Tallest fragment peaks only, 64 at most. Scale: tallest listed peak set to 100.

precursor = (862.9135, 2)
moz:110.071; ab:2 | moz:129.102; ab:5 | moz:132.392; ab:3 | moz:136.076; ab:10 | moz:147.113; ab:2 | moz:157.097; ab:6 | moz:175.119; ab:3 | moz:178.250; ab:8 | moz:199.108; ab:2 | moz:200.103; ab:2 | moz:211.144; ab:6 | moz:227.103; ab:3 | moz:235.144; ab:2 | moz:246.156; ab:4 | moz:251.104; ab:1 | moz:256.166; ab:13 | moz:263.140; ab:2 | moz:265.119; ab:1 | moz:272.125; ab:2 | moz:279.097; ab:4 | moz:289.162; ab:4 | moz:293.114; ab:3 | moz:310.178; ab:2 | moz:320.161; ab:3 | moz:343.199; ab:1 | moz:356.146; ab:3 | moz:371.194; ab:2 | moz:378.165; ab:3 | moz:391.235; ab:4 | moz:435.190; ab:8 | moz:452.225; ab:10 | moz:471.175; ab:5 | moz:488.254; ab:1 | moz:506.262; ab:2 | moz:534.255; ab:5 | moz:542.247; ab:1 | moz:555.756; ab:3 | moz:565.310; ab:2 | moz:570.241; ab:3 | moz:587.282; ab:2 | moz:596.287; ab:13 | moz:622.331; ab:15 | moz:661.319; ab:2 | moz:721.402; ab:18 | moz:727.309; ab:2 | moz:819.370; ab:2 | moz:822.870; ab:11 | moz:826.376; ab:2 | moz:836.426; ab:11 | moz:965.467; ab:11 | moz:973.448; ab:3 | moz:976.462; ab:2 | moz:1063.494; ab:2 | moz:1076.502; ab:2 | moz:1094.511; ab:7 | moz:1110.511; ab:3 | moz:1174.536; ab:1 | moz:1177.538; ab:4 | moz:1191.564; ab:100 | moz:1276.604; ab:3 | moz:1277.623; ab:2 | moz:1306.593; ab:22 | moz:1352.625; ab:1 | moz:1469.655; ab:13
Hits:
* VGVYDPEEDVGIYGGR, probability 99%
Chemical formula: C76H113N19O27
Backbone bonds with an ion: 13 of 15
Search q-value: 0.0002
Matched peaks:
129.102 → a2
136.076 → immonium Y
157.097 → b2
175.119 → y1
199.108 → int PE-CO
227.103 → int PE
235.144 → int VY-CO
251.104 → int YD-CO
256.166 → b3
263.140 → int VY
272.125 → int DVG
279.097 → int YD
289.162 → y3
320.161 → int GVY
356.146 → int PEE
378.165 → int VYD
435.190 → int GVYD
452.225 → y4
471.175 → int DPEE
506.262 → a5
534.255 → b5
565.310 → y5
570.241 → int PEEDV
587.282 → y11-H2O(2+)
596.287 → y11(2+)
622.331 → y6
721.402 → y7
836.426 → y8
965.467 → y9
1076.502 → y10-H2O
1094.511 → y10
1174.536 → y11-NH3
1191.564 → y11
1306.593 → y12
1469.655 → y13

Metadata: The sample was prepared from Moorella thermoacetica ATCC 39073. Conditions of this sample: strain: ATCC 39073. The proteins were cleaved with trypsin. For these measurements the instrument was Orbitrap Fusion Lumos and fragmentation was done by HCD.